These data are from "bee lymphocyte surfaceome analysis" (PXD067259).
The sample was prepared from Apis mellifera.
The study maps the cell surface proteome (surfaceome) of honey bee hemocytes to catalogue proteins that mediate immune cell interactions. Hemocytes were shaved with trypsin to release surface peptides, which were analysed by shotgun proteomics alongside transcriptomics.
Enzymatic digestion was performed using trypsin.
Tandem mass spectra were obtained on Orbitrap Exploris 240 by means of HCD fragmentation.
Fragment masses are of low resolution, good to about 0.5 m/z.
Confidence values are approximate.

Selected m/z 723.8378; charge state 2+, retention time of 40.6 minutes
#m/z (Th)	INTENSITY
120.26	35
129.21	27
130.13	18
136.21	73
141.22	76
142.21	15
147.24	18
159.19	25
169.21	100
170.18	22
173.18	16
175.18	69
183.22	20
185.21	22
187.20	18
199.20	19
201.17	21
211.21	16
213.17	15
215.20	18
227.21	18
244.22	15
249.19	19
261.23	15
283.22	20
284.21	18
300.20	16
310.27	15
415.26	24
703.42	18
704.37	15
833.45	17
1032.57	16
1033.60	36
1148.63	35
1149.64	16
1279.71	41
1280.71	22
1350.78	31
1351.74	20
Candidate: PAMDSLENIWDR
Confidence: moderate
Measured neutral mass: 1445.661 Da
Peak labels: 169.21 b2 | 141.22 a2 | 175.18 y1 | 159.19 imm(W) | 415.26 b4 | 703.42 y5 | 300.20 b3 | 1032.57 y8